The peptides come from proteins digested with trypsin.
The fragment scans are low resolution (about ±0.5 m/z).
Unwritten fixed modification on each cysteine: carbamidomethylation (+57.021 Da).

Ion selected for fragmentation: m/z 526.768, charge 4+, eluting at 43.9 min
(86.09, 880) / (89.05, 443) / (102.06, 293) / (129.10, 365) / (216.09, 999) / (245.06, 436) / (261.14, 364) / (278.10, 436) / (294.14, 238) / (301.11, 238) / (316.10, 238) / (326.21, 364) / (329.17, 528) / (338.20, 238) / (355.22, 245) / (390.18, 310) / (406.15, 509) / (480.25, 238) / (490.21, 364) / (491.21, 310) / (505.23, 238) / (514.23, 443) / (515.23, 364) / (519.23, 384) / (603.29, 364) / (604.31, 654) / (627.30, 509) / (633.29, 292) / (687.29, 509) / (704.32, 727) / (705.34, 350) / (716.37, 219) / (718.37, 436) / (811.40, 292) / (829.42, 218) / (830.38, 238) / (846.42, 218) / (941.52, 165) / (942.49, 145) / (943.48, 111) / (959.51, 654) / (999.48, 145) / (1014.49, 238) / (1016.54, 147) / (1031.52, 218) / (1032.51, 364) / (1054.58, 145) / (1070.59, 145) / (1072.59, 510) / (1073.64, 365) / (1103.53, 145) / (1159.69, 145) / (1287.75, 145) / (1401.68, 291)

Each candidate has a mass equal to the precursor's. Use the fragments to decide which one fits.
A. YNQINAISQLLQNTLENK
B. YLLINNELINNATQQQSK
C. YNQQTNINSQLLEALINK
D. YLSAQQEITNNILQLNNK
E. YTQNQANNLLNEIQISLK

The answer is A, YNQINAISQLLQNTLENK. Matches among the b and y ions: 15 for A, 3 for B, 4 for C, 3 for D and 1 for E.

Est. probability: 99%
Assigned peaks: 86.09 L/I immonium, 129.10 y1-H2O, 261.14 y2, 278.10 b2, 390.18 y3, 406.15 b3, 480.25 y8(2+), 519.23 b4, 604.31 y5, 633.29 b5, 687.29 b6-NH3, 704.32 b6, 705.34 b6 M+1, 718.37 y6, 829.42 y7-NH3, 846.42 y7, 941.52 y8-H2O, 959.51 y8, 1014.49 b9-H2O, 1032.51 b9, 1054.58 y9-H2O, 1072.59 y9, 1073.64 y9 M+1, 1287.75 y11